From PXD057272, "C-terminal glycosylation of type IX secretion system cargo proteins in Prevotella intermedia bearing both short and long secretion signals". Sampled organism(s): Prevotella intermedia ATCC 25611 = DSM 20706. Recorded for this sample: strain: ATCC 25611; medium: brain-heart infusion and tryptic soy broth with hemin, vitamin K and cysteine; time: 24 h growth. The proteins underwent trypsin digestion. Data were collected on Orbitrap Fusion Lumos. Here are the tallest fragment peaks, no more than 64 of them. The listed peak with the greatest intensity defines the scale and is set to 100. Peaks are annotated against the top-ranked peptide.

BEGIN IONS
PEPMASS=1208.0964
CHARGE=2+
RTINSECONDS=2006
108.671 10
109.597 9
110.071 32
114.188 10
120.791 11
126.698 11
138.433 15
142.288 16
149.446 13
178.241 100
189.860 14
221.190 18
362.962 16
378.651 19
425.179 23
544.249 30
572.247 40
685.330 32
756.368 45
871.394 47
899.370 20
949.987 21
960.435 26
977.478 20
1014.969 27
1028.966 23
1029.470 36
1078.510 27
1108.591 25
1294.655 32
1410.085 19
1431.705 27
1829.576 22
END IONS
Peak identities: 1108.59 (y9), 1294.66 (y11), 1431.71 (y12), 425.18 (b4), 572.25 (b5), 685.33 (b6), 756.37 (b7), 871.39 (b8), 960.44 (b17(2+)), 1028.97 (b18(2+)), 1078.51 (b19(2+)), 544.25 (a5), 110.07 (imm. H), 1029.47 (b18(2+) iso1)
Suggested sequence: GTEHFLADIHGEHEAFQHVLK
How sure: 99%
Chemical formula: C109H159N31O32
Calculated monoisotopic mass: 2414.1767 Da
Matched intensity: 53%
Bond coverage: 11 of 20
Protein match: Fructose-1,6-bisphosphatase class 3 (fbp, A0A2D3L4N5)
Position in protein: 44-64
Species: Prevotella intermedia
Precursor neutral mass: 2414.178 Da
Order taken from the database: G1-H4, G11-E12, H13-Q17, L20-K21